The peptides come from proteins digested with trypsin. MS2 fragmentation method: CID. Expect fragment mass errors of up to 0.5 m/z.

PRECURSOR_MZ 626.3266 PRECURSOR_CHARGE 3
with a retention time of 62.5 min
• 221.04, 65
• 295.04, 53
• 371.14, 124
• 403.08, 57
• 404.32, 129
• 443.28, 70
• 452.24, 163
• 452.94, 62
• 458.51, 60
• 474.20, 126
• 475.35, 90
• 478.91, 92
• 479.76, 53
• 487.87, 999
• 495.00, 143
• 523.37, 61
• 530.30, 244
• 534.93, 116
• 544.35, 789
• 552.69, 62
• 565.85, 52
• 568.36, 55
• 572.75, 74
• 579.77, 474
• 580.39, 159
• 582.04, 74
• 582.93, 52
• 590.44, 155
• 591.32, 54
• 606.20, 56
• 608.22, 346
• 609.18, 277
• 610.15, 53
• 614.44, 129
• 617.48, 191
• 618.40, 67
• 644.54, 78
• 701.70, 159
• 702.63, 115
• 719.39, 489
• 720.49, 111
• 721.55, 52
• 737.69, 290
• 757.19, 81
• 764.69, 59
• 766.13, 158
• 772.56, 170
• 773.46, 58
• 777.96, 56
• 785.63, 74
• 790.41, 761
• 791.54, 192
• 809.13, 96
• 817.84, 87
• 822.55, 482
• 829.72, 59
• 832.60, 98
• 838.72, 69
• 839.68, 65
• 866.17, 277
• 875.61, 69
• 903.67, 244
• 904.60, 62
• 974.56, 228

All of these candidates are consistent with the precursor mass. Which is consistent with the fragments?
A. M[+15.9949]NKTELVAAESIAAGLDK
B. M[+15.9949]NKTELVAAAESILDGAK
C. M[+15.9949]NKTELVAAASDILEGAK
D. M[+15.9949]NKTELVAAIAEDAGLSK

(D)
Counting the matched b and y ions gives 9 for A, 8 for B, 10 for C and 20 for D.

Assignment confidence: 0.99
Fragment matches: y4 at 404.32; y9(2+) or b8(2+) at 452.24; b4-NH3 at 474.20; y5 at 475.35; b9-H2O(2+) or y10-H2O(2+) at 478.91; y10(2+) or b9(2+) at 487.87; y11(2+) at 523.37; b10(2+) at 544.35; b11(2+) at 579.77; y6 at 590.44; y6+i at 591.32; b12(2+) at 644.54; y7 at 719.39; y7+i at 720.49; b14(2+) at 737.69; b15(2+) at 766.13; y8 at 790.41; y8+i at 791.54; b16(2+) at 822.55; b7 at 832.60; b17(2+) at 866.17; y9 or b8 at 903.67; y10 or b9 at 974.56